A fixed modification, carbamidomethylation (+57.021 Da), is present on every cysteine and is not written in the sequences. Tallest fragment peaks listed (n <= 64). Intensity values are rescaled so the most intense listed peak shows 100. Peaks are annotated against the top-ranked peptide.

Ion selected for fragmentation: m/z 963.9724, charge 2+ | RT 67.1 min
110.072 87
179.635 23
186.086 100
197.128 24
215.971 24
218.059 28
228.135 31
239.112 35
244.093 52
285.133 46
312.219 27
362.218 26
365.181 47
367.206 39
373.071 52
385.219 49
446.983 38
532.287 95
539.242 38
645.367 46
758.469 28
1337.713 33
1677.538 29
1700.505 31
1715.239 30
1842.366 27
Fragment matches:
- y3 +HTK, 385.22
- y4 +F, 532.29
- y5 +I, 645.37
- y6 +I, 758.47
- b5, 539.24
- y3-H2O, 367.21
- a2, 197.13
- H immonium, 110.07
Proposed peptides:
1. [Gln->pyro-Glu]-QLANEGCDINAIIFHTK (highly likely, 90%)
Elemental formula: C84H131N23O27S
Calculated mass: 1925.9305 Da
Error: -0.2 ppm
Explained intensity: 37%
Cleavages seen: 5 of 16
From protein: C-C motif chemokine 20 (CCL20, P78556)
Taxon: Homo sapiens
Measured neutral mass: 1925.930 Da
Order not fixed by the main ion series: Q1-E5, G6-A11, H15-K17

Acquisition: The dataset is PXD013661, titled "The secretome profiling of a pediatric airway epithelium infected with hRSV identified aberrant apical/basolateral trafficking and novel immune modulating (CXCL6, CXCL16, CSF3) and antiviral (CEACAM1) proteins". Origin (species): Homo sapiens. Sample details: material: well-differentiated pediatric bronchial epithelial cell culture secretome; time: 96 hours post-infection. The enzyme used for digestion was trypsin. Fragmentation was carried out by HCD, with Q Exactive as the instrument.